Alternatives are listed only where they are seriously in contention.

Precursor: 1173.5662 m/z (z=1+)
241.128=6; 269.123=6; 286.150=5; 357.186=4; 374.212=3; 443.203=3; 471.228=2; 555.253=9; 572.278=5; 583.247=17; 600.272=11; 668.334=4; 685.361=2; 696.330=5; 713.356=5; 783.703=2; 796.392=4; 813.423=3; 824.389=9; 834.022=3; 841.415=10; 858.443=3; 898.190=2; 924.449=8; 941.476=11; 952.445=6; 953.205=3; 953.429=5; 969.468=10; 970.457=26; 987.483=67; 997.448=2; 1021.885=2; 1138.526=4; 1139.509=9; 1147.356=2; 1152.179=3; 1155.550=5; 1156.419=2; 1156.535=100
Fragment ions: b2 (286.150), b3 (357.186), y3-H2O (443.203), b4 (471.228), a5 (572.278), b5-NH3 (583.247), b5 (600.272), a6 (685.361), b6-NH3 (696.330), b6 (713.356), a7 (813.423), b7-NH3 (824.389), b7 (841.415), a8 (941.476), b8-NH3 (952.445), b8 (969.468), precursor-H2O (1155.550), precursor-NH3 (1156.535)
Potential peptides:
1. REANELQQW (prob. 0.99)
Calculated monoisotopic mass: 1172.5574 Da
Precursor error: +1.3 ppm
Protein: Spectrin alpha chain, non-erythrocytic 1 (SPTAN1, Q13813)
Position in protein: 1098-1106
Organism: Homo sapiens
Residues whose order the peaks leave open: R1-E2

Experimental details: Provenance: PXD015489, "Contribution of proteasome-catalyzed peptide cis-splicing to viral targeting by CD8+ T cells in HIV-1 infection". Source species: Homo sapiens. The sample: strain: C8166; material: T cell line cells; treatment: HIV-1 IIIB infection; extract: HLA class I-bound peptides (W6/32 immunoprecipitation). Proteolytic digestion was not part of the sample preparation. MS used: Orbitrap Fusion Lumos.